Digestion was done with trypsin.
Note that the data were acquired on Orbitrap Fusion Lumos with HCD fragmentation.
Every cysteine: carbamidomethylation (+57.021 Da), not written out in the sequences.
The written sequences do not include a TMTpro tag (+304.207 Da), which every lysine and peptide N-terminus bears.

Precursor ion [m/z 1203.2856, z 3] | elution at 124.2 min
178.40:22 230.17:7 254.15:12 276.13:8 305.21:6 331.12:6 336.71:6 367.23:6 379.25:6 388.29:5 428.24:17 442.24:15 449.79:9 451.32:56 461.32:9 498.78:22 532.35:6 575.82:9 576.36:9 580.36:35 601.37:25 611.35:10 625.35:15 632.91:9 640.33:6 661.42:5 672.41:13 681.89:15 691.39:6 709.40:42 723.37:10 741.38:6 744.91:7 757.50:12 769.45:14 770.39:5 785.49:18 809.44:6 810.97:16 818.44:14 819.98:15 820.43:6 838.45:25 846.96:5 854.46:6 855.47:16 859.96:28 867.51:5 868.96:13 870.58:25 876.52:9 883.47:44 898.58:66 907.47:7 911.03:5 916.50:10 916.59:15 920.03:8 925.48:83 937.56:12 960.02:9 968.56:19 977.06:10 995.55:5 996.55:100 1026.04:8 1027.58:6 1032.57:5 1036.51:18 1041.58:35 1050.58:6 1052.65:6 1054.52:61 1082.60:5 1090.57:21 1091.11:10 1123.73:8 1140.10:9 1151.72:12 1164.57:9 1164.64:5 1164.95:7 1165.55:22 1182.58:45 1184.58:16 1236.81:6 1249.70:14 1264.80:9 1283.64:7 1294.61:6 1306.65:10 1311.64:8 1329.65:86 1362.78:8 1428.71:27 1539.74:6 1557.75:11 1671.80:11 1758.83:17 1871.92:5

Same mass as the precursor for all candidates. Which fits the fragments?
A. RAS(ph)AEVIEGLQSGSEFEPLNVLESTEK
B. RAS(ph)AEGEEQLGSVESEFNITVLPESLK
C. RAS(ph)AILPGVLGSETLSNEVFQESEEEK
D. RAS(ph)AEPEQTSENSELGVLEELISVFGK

RAS(ph)AILPGVLGSETLSNEVFQESEEEK, candidate C. Totals of matched b and y ions: 6 for A, 4 for B, 31 for C and 5 for D.

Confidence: high, 99%
Annotated peaks: y1+ = 451.32 | y2+ = 580.36 | y3+ = 709.40 | y4+ = 838.45 | y5+ = 925.48 | y6+ = 1054.52 | y7+ = 1182.58 | y8+ = 1329.65 | y9+ = 1428.71 | y10+ = 1557.75 | y11+ = 1671.80 | y12+ = 1758.83 | y13+ = 1871.92 | y21++ = 1306.65 | b1+ = 461.32 | b2+ = 532.35 | b4+ = 770.39 | b5+ = 883.47 | b5++ = 442.24 | b6+ = 996.55 | b6++ = 498.78 | b8++ = 575.82 | b9+ = 1249.70 | b9++ = 625.35 | b10+ = 1362.78 | b10++ = 681.89 | b13++ = 818.44 | b14++ = 868.96 | b17++ = 1026.04 | b18++ = 1090.57 | b19++ = 1140.10 | y3-H2O+ = 691.39 | y4-H2O+ = 820.43 | y5-H2O+ = 907.47 | y6-H2O+ = 1036.51 | y7-H2O+ = 1164.57 | y7-NH3+ = 1165.55 | y8-H2O+ = 1311.64 | y10-H2O+ = 1539.74 | b3-H3PO4+ = 601.37 | b4-H3PO4+ = 672.41 | b4-H3PO4++ = 336.71 | b5-H3PO4+ = 785.49 | b6-H3PO4+ = 898.58 | b6-H3PO4++ = 449.79 | b8-H3PO4+ = 1052.65 | b9-H3PO4+ = 1151.72 | b9-H3PO4++ = 576.36 | b10-H3PO4+ = 1264.80 | b10-H3PO4++ = 632.91 | b11-H3PO4++ = 661.42 | b12-H2O++ = 744.91 | b13-H3PO4++ = 769.45 | b13-H2O++ = 809.44 | b14-H3PO4++ = 819.98 | b14-H2O++ = 859.96 | b15-H3PO4++ = 876.52 | b15-H2O++ = 916.50 | b16-H3PO4++ = 920.03 | b16-H2O++ = 960.02 | b17-H3PO4++ = 977.06 | b18-H3PO4++ = 1041.58 | b19-H3PO4++ = 1091.11 | b20-H3PO4++ = 1164.64 | a5+ = 855.47 | a6+ = 968.56 | PGV internal = 254.15 | FQ internal = 276.13 | SNE internal = 331.12 | LPGV internal = 367.23 | cleaved tag = 305.21